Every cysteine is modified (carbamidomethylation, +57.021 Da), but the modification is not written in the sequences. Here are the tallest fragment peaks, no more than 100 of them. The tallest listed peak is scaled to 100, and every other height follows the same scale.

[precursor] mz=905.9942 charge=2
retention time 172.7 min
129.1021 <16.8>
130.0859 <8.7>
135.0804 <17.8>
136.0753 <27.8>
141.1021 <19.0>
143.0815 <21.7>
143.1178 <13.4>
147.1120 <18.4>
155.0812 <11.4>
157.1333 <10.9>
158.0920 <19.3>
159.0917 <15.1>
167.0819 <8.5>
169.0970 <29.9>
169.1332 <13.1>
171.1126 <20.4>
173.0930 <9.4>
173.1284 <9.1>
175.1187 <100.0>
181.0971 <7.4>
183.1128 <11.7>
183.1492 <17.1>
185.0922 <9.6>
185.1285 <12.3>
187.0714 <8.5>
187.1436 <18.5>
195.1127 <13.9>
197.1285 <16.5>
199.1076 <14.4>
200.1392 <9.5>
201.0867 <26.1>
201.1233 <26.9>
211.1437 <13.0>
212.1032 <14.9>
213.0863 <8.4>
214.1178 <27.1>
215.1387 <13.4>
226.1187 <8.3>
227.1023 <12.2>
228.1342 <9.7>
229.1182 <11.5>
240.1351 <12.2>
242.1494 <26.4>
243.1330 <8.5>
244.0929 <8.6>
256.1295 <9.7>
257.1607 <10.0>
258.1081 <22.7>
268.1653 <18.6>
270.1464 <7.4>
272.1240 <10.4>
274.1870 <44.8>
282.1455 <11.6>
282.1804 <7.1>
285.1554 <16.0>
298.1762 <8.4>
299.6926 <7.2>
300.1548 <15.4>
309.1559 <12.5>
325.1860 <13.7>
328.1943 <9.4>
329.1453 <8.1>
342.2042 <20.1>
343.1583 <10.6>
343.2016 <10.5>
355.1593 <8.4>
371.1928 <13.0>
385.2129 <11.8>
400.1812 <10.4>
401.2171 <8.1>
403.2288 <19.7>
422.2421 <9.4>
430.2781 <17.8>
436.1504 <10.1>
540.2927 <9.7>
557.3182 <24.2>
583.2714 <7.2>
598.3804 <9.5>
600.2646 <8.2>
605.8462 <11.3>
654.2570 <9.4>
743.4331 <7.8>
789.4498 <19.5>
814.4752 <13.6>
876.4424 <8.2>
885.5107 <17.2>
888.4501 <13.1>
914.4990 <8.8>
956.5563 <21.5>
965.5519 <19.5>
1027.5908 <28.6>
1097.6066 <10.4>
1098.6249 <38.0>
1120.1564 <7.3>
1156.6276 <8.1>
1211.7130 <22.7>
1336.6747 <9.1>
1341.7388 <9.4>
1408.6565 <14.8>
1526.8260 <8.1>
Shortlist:
1. AAAADAELAAAAAALEAALR: confident, 99%
Modifications: none
Error: +8.5 ppm
Bond coverage: 13 of 19
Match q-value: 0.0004
Source protein: Uncharacterized protein (CHLRE_16g654800v5, A0A2K3CT47)
Species: Chlamydomonas reinhardtii
Residues whose order the peaks leave open: A6-E7, A14-E16, A17-L19
Peak assignments:
* 175.1187 = y1
* 430.2781 = y4
* 743.4331 = y7
* 814.4752 = y8
* 885.5107 = y9
* 956.5563 = y10
* 1027.5908 = y11
* 1098.6249 = y12
* 1211.7130 = y13
* 1526.8260 = y16
* 143.0815 = b2
* 214.1178 = b3
* 285.1554 = b4
* 400.1812 = b5
* 600.2646 = b7
* 158.0920 = y1-17
* 257.1607 = a4
* 258.1081 = int AAD
* 272.1240 = int EAA
* 329.1453 = int AAAD

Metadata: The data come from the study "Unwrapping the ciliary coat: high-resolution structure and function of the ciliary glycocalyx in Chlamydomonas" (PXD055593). This sample is of Chlamydomonas reinhardtii origin. The sample: strain: M32; genotype: wild type; material: isolated cilia. Proteins were cut into peptides with trypsin. Precursors were fragmented using HCD; instrument: Q Exactive HF.